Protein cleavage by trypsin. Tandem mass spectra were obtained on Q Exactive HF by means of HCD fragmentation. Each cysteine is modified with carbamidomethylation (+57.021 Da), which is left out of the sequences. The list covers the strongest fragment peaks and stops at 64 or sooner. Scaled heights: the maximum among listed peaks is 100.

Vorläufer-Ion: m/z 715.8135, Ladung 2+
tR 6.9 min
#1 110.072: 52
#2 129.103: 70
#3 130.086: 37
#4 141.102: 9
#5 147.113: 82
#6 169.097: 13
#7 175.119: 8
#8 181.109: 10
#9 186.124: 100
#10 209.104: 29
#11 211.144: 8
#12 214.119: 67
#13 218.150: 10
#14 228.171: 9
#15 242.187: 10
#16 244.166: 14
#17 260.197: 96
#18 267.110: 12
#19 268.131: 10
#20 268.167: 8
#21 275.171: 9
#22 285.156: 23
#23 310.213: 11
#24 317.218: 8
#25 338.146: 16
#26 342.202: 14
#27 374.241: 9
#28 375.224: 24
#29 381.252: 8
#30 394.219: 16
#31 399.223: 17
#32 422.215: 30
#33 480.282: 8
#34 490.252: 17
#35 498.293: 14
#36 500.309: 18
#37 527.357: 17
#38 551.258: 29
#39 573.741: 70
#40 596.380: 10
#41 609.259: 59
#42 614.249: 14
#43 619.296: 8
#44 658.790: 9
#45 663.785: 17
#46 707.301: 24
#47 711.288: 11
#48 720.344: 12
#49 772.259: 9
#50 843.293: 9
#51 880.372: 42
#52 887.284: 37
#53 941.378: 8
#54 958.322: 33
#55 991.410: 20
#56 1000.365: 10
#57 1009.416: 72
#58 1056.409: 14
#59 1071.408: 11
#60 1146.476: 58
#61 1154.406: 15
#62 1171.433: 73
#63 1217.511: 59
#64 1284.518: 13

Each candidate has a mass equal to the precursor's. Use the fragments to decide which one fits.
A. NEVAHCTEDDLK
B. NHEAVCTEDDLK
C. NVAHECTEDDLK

NVAHECTEDDLK, option C. Matching b and y ions: 14 for A, 14 for B and 22 for C.

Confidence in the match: 99%
Peak assignments:
110.072	immonium H
129.103	y1-18
130.086	y1-17
147.113	y1
181.109	int(AH-28)
186.124	a2
209.104	int(AH)
214.119	b2
242.187	y2-18
260.197	y2
267.110	int(HE)
268.131	b3-17
285.156	b3
338.146	int(AHE)
375.224	y3
394.219	a4
422.215	b4
490.252	y4
551.258	b5
573.741	y9^2
609.259	y10^2
619.296	y5
658.790	y11^2
707.301	precursor-17^2
711.288	b6
720.344	y6
880.372	y7
941.378	b8
991.410	y8-18
1009.416	y8
1056.409	b9
1146.476	y9
1154.406	b10-17
1171.433	b10
1217.511	y10
1284.518	b11